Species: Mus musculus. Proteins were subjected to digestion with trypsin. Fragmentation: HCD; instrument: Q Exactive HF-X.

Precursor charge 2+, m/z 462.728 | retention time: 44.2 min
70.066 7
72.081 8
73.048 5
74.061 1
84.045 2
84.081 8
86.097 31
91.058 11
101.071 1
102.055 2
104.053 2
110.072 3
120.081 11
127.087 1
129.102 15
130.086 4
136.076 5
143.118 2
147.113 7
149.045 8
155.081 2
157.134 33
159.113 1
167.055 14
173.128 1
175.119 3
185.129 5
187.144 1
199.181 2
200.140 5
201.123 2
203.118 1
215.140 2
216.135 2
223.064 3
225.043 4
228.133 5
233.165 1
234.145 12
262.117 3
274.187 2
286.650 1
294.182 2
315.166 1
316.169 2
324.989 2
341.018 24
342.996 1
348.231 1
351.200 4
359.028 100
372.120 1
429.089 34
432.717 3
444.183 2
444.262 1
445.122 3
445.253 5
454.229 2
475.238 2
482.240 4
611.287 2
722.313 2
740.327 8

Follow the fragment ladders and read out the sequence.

The precursor m/z of 462.728 at charge 2+ translates to a neutral mass of 923.441 Da.

Reading the y ions from the C-terminus, with water plus a proton (19.018) as the start:
y1 147.113: +128.095 = K
y2 294.182: +147.069 = F
y3 351.200: +57.018 = G
y4 482.240: +131.040 = M
y5 611.287: +129.047 = E
y6 740.327: +129.040 = E
Mass difference, last y ion to MH+: 184.12 = tentatively A + L/I, order unknown

Putting the steps together: [184.12]EEMGFK. This is not a full sequence.

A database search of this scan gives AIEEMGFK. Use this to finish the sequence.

AI weighs 184.121, for the gap of 184.12.
Whole peptide: calculated 923.442 Da, measured 923.441.

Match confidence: 99%
Fragment ions: immonium E-H2O = 84.045, immonium K-NH3 = 84.081, immonium L/I = 86.097, immonium E = 102.055, immonium M = 104.053, immonium F = 120.081, y1-H2O = 129.102, y1-NH3 = 130.086, y1 = 147.113, a2 = 157.134, b2 = 185.129, y2 = 294.182, y3 = 351.200, y4 = 482.240, y5 = 611.287, y6-H2O = 722.313, y6 = 740.327